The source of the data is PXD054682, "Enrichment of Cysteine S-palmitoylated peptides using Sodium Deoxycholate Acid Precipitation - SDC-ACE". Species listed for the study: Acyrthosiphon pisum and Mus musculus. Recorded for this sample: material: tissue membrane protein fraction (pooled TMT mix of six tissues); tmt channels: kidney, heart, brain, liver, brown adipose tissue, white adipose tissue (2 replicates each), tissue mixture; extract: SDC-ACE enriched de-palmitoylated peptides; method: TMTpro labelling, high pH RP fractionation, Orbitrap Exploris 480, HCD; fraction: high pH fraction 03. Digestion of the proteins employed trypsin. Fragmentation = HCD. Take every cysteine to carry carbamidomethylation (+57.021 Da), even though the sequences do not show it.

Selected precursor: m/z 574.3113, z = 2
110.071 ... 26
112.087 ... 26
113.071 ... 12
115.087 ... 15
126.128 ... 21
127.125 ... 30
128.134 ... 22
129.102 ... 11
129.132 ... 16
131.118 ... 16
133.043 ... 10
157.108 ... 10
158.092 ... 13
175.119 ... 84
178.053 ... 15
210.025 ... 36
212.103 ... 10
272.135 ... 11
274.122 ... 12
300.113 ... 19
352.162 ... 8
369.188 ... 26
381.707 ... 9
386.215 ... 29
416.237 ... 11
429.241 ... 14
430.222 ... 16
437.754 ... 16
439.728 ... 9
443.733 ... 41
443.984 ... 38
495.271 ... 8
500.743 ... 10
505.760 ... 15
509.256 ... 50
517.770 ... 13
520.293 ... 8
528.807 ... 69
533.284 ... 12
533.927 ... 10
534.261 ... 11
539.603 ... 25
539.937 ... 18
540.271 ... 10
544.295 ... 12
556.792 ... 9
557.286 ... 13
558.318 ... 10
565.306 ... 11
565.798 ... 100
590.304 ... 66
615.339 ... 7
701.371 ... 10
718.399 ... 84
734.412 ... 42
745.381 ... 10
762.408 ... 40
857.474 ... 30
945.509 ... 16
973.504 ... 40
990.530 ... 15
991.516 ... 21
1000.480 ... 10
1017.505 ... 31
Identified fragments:
  175.119 y(1)+
  386.215 y(3)+
  533.284 y(4)+
  590.304 y(5)+
  718.399 y(6)+
  437.754 y(7)++
  517.770 y(8)++
  274.122 b(2)+
  430.222 b(3)+
  558.318 b(4)+
  615.339 b(5)+
  762.408 b(6)+
  381.707 b(6)++
  973.504 b(8)+
  157.108 y(1)-H2O+
  158.092 y(1)-NH3+
  272.135 y(2)-NH3+
  369.188 y(3)-NH3+
  701.371 y(6)-NH3+
  857.474 y(7)-NH3+
  429.241 y(7)-NH3++
  1017.505 y(8)-NH3+
  509.256 y(8)-NH3++
  745.381 b(6)-NH3+
  734.412 a(6)+
  945.509 a(8)+
  565.306 p-H2O++
  565.798 p-NH3++
  212.103 PN internal
  112.087 R-NH3 immonium
  133.043 C(cam) immonium
Sequences that fit:
#1 ICRKGFPNR (confidence 0.99)
PTMs: only the fixed ones; Formula: C49H82N18O12S; Matched intensity: 59%; Bonds covered: 7 of 8; Order not shown by the fragments: P7-N8